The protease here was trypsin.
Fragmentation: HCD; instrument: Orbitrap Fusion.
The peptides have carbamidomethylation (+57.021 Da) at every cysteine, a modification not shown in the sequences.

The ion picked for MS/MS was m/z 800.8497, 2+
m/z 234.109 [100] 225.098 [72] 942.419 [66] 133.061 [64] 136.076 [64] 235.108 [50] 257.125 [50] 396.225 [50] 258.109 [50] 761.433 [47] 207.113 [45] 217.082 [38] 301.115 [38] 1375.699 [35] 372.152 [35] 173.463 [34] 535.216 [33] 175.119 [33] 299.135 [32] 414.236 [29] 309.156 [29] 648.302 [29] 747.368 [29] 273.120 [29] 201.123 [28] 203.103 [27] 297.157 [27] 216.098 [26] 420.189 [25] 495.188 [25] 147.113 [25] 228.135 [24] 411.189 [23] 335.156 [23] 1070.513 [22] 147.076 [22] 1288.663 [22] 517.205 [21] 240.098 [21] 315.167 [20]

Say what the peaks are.
* 133.061 = y1+ +N
* 234.109 = y2+ +T
* 335.156 = y3+ +T
* 495.188 = y4+ +C
* 235.108 = b2+ +YA
* 420.189 = b4+ +GQ
* 535.216 = b5+ +D
* 648.302 = b6+ +I
* 747.368 = b7+ +V
* 216.098 = y2-H2O+
* 217.082 = y2-NH3+
* 517.205 = b5-H2O+
* 207.113 = a2+
* 257.125 = internal AGQ
* 273.120 = internal SNA
* 301.115 = internal GQD
* 372.152 = internal AGQD
* 414.236 = internal IVSN
* 136.076 = Imm-Y

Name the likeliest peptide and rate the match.
YAGQDIVSNASCTTN (confidence 99%)

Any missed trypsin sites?
Missed cleavages: none.